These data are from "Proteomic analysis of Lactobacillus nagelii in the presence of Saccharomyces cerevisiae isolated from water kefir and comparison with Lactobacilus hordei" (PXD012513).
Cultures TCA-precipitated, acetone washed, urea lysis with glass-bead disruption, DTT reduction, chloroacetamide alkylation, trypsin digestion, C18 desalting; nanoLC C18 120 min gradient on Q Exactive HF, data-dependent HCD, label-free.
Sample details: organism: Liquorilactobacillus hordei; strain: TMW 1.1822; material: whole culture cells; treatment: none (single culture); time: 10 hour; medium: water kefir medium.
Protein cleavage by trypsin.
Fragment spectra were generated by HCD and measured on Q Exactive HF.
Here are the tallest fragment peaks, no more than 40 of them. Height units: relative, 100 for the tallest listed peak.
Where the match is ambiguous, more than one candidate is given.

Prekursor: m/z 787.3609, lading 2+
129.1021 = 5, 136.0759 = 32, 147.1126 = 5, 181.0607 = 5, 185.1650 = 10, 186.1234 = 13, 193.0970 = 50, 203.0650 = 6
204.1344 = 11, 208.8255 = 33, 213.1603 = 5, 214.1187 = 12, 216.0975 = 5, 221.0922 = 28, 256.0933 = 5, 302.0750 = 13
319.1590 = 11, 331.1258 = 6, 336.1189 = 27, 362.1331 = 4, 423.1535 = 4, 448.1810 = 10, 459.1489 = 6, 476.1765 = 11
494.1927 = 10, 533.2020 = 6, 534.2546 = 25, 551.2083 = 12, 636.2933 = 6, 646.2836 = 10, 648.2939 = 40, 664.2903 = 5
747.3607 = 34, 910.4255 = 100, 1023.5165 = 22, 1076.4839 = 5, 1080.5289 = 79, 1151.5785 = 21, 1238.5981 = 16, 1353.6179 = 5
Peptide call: GYDSAGIYVNSQDGK
How sure: secure
Other contenders: none
Mods: none
Molecular formula: C67H100N18O26
Theoretical neutral mass: 1572.7056 Da
Intensity explained: 87%
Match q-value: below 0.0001
Source protein: Glutamine--fructose-6-phosphate aminotransferase [isomerizing] (glmS, A0A3S6QRI9)
Location: 28-42
Taxon: Liquorilactobacillus hordei
Residues the ladder does not order: G1-Y2, S11-Q12
Peak labels: [(147.11, "y1"), (204.13, "y2"), (319.16, "y3"), (534.25, "y5"), (648.29, "y6"), (747.36, "y7"), (910.43, "y8"), (1023.52, "y9"), (1080.53, "y10"), (1151.58, "y11"), (1238.60, "y12"), (1353.62, "y13"), (221.09, "b2"), (336.12, "b3"), (423.15, "b4"), (494.19, "b5"), (551.21, "b6"), (664.29, "b7"), (129.10, "y1-H2O"), (186.12, "y2-H2O"), (476.18, "b5-H2O"), (533.20, "b6-H2O"), (646.28, "b7-H2O"), (193.10, "a2"), (636.29, "a7"), (203.07, "DS internal"), (214.12, "VN internal"), (216.10, "SQ internal"), (331.13, "SQD internal"), (136.08, "immonium Y")]